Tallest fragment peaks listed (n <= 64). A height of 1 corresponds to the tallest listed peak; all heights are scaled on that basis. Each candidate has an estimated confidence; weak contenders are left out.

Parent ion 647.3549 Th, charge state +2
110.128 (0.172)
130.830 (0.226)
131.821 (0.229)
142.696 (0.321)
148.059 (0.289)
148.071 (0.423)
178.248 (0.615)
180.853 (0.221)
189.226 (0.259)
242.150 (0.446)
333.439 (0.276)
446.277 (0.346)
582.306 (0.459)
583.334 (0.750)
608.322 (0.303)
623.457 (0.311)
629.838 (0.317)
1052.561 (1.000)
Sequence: LQQNNIHTVAR
Posterior probability: 0.90
Precursor error: +0.2 ppm | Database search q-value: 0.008 | Source protein: AP complex subunit beta (apb-1, Q9N4F3) | Position in protein: 887-897 | Protein's organism: Caenorhabditis elegans | Residues whose order the peaks leave open: L1-Q2, Q3-I6, T8-R11
What each peak is: y4 446.277; y5 583.334; y9 1052.561; b2 242.150; y10-NH3^2 582.306

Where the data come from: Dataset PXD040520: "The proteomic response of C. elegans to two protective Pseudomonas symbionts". The sample material stems from Caenorhabditis elegans. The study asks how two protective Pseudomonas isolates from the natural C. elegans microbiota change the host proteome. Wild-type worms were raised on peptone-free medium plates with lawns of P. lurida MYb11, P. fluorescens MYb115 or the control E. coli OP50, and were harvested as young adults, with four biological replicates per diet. Recorded for this sample: material: whole body; genotype: wild type; treatment: Escherichia coli OP50 (control); time: 12 h post L4 (young adult); medium: peptone-free medium plates. Digestion of the proteins employed trypsin. The instrument was Orbitrap Fusion Lumos, and the fragmentation method was HCD.